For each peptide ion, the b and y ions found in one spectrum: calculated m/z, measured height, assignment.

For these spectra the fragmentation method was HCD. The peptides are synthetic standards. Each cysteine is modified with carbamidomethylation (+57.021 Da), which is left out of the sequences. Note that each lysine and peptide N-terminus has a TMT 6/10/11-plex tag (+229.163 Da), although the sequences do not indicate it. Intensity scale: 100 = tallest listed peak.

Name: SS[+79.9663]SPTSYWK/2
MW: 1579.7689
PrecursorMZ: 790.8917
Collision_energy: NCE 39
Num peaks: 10
317.20 59 b(1)
376.28 100 y(1)
484.20 7 b(2)
562.36 85 y(2)
571.23 3 b(3)
725.42 29 y(3)
812.45 26 y(4)
913.50 8 y(5)
1010.55 31 y(6)
1097.58 17 y(7)

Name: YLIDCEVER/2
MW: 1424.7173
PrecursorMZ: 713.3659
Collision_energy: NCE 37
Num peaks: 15
175.12 79 y(1)
304.16 8 y(2)
393.23 55 b(1)
403.23 27 y(3)
506.32 51 b(2)
532.27 4 y(4)
619.40 30 b(3)
692.30 100 y(5)
734.43 73 b(4)
807.33 18 y(6)
894.46 19 b(5)
920.41 24 y(7)
1023.50 46 b(6)
1033.50 34 y(8)
1122.57 11 b(7)

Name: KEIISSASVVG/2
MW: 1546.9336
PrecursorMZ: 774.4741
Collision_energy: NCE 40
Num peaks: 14
175.11 17 y(2)
515.34 60 b(5)²⁺
558.86 100 b(6)²⁺
587.43 9 b(1)
594.37 95 b(7)²⁺
637.89 87 b(8)²⁺
687.42 5 b(9)²⁺
716.47 19 b(2)
829.55 18 b(3)
942.64 13 b(4)
1029.67 6 b(5)
1116.70 5 b(6)
1187.74 6 b(7)
1274.77 9 b(8)

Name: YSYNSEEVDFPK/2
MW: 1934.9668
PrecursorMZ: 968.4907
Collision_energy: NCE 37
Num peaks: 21
376.28 36 y(1)
393.23 31 b(1)
473.33 100 y(2)
480.27 27 b(2)
620.40 65 y(3)
643.33 15 b(3)
735.42 15 y(4)
757.37 20 b(4)
834.49 8 y(5)
844.40 11 b(5)
963.53 5 y(6)
973.45 19 b(6)
1092.58 2 y(7)
1102.49 29 b(7)
1179.61 4 y(8)
1201.56 10 b(8)
1293.65 3 y(9)
1316.58 50 b(9)
1456.72 2 y(10)
1463.65 9 b(10)
1543.75 3 y(11)

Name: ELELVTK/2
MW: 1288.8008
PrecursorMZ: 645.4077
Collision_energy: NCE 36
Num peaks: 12
359.21 87 b(1)
376.28 43 y(1)
472.30 39 b(2)
477.32 84 y(2)
576.39 67 y(3)
601.34 100 b(3)
689.48 60 y(4)
714.42 89 b(4)
813.49 73 b(5)
818.52 45 y(5)
914.54 24 b(6)
931.60 64 y(6)

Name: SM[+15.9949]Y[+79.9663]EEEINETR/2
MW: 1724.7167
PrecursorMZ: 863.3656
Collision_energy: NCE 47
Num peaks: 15
175.12 79 y(1)
276.17 100 y(2)
317.20 48 b(1)
405.21 11 y(3)
464.24 6 b(2)
519.25 12 y(4)
632.34 20 y(5)
707.27 2 b(3)
761.38 11 y(6)
836.31 1 b(4)
890.42 8 y(7)
965.35 2 b(5)
1019.46 3 y(8)
1094.40 2 b(6)
1262.49 2 y(9)

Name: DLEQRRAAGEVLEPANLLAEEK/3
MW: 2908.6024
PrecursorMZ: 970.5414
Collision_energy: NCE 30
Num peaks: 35
345.20 16 b(1)
376.28 41 y(1)
458.28 3 b(2)
505.32 30 y(2)
514.30 11 b(6)²⁺
549.81 4 b(7)²⁺
587.32 14 b(3)
607.35 9 y(9)²⁺
613.84 4 b(9)²⁺
634.36 18 y(3)
678.37 37 b(10)²⁺
705.40 42 y(4)
715.38 3 b(4)
727.90 7 b(11)²⁺
784.44 14 b(12)²⁺
818.48 28 y(5)
848.96 100 b(13)²⁺
906.50 4 y(15)²⁺
931.57 11 y(6)
933.01 4 b(15)²⁺
990.03 20 b(16)²⁺
1020.07 5 y(17)²⁺
1045.61 7 y(7)
1098.12 3 y(18)²⁺
1098.62 5 b(7)
1103.11 9 b(18)²⁺
1138.63 8 b(19)²⁺
1162.15 7 y(19)²⁺
1203.15 12 b(20)²⁺
1213.70 51 y(9)
1267.67 16 b(21)²⁺
1283.21 4 y(21)²⁺
1455.83 5 y(11)
1554.89 4 y(12)
1696.92 4 b(13)